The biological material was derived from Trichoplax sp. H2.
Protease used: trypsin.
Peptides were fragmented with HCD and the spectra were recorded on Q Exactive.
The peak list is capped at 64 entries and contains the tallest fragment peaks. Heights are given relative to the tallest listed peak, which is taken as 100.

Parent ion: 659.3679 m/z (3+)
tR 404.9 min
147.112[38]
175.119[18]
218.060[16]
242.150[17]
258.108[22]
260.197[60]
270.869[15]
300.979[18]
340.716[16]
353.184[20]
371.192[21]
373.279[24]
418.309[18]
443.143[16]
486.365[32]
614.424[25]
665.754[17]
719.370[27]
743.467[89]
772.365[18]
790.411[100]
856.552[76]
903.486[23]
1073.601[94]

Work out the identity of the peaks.
790.411 [b8], 1073.601 [y9], 743.467 [y6], 856.552 [y7], 260.197 [y2], 147.112 [y1], 486.365 [y4], 719.370 [b7], 614.424 [y5], 373.279 [y3], 903.486 [b9], 258.108 [b3], 371.192 [internal-IEQ], 353.184 [internal-IEQ-H2O], 242.150 [internal-QL], 218.060 [internal-GC[Carbamidomethyl]]

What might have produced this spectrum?
  AADKYAVALGC[Carbamidomethyl]IEQLLLK | firm, 99%

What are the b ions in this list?
b3, b7, b8 and b9.

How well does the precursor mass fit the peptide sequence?
Calculated m/z 659.3677 implies an error of +0.3 ppm.

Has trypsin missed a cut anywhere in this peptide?
Yes; the enzyme missed 1, after K4.

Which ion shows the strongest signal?
m/z 790.411 is b8: the first 8 residues (AADKYAVA), charge 1+.